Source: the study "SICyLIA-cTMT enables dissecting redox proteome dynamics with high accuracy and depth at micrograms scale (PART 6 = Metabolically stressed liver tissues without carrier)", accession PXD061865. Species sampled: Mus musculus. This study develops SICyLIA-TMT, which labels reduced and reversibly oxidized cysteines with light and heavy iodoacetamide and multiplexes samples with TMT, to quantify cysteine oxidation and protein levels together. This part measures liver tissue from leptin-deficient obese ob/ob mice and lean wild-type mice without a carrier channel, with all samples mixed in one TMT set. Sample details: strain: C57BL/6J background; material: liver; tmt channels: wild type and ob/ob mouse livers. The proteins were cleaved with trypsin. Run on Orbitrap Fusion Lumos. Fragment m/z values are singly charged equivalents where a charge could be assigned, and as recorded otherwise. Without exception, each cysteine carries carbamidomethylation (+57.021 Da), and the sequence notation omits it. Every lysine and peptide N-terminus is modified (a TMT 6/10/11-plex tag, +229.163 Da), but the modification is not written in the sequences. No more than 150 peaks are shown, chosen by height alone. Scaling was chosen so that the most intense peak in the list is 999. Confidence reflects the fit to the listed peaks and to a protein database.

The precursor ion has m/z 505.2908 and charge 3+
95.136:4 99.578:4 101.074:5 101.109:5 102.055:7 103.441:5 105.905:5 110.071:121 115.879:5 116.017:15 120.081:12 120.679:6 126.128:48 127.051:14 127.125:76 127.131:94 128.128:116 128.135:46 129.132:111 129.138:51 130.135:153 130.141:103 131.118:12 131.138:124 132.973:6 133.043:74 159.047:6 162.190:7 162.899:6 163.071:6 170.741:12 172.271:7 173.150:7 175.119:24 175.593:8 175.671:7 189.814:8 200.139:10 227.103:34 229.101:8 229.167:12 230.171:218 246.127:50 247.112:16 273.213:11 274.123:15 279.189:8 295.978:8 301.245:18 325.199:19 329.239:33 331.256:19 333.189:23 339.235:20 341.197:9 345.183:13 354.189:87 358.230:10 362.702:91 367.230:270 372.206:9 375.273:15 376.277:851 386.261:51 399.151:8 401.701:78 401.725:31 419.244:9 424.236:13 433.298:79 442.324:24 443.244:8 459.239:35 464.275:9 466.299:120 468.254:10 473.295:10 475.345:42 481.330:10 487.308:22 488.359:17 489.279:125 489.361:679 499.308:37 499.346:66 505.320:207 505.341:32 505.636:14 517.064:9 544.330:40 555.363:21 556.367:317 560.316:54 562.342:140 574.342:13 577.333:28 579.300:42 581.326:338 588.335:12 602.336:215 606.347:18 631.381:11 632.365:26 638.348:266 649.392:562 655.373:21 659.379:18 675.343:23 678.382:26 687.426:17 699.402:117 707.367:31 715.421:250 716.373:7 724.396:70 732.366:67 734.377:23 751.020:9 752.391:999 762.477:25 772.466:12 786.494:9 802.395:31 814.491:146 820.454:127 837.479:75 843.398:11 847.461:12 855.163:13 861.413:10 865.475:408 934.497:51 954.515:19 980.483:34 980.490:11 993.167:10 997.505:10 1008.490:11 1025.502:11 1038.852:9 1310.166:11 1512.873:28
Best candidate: HVDGNLCIK
Match probability: 0.99
Could also be: none close
PTMs: only the fixed ones; Formula: C60[13C]8H114N16[15N]2O18S; Calculated monoisotopic mass: 1512.8488 Da; Bond coverage: 8 of 8; Source protein: Signal recognition particle 9 kDa protein (Srp9, P49962); Location: 33-41; Species: Mus musculus; Precursor neutral mass: 1512.851 Da
Interpreted peaks:
ion	m/z
b5	752.391
y1	376.277
y2	489.361
y3	649.392
b6	865.475
b3	581.326
b1	367.230
b4	638.348
tag ion	230.171
reporter	130.135
reporter	131.138
Imm-H	110.071
b2	466.299
reporter	128.128
reporter	129.132
reporter	130.141
reporter	127.131
reporter	127.125
a6	837.479
Imm-C(cam)	133.043
a5	724.396
reporter	129.138
internal LC-CO	246.127
reporter	126.128
reporter	128.135
y3-NH3	632.365
y4	762.477
b5-H2O	734.377
a1	339.235
y3++	325.199
internal LC	274.123
b6-H2O++	424.236
b6-H2O	847.461
b7	1025.502
y3-H2O	631.381
a7	997.505